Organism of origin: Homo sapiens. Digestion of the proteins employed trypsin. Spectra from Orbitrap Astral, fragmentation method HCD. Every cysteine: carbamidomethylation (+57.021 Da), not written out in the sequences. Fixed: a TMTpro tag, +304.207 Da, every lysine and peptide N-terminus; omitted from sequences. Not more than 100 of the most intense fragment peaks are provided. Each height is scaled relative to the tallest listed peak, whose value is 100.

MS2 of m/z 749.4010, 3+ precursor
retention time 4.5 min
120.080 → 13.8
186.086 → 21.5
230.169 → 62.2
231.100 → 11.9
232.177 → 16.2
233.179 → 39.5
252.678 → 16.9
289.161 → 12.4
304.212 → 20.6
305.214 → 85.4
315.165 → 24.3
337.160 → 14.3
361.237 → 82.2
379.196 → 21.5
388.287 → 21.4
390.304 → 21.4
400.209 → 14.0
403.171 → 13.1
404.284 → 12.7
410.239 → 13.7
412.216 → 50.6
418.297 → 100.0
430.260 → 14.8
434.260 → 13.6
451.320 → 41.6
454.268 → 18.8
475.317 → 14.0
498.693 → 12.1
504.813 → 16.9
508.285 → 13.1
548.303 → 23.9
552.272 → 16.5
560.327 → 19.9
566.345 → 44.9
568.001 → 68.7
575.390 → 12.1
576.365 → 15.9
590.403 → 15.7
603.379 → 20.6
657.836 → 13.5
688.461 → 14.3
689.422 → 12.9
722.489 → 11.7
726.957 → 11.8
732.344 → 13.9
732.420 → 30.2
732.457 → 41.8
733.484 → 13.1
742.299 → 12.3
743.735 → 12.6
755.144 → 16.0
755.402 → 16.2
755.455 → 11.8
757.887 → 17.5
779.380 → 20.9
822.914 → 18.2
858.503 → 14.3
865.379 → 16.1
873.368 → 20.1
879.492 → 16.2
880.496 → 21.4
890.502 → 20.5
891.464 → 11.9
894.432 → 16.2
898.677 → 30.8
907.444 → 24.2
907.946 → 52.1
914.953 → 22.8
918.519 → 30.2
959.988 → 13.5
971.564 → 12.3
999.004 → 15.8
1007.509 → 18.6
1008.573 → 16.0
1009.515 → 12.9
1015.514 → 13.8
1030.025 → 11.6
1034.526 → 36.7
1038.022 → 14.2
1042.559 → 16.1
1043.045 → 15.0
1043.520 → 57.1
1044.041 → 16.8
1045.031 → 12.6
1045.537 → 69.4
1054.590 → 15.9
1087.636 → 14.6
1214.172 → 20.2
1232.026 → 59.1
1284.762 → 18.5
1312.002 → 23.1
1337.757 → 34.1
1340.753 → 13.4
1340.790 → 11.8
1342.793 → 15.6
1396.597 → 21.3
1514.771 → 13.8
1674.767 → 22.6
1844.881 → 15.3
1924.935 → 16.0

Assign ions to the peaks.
{"451.32": "y1", "304.21": "y2^2+", "361.24": "y3^2+", "454.27": "y5^2+", "1008.57": "y6", "1514.77": "y10", "757.89": "y10^2+", "914.95": "y13^2+", "418.30": "b1", "475.32": "b2", "603.38": "b3", "732.42": "b4", "879.49": "b5", "590.40": "y2-NH3", "410.24": "y4-NH3^2+", "890.50": "y5-NH3", "390.30": "a1", "575.39": "a3", "743.74": "precursor-NH3^3+", "120.08": "F immonium", "305.21": "cleaved tag"}

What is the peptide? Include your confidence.
1. LGQEFEETTADNRK, high

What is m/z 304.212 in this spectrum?
m/z 304.212 is assigned as y2^2+, that is, the last 2 residues (RK), charge 2+.

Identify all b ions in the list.
b1, b2, b3, b4 and b5.

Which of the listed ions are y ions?
y1, y2, y3, y5, y6, y10 and y13.

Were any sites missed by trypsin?
1 missed, following R13.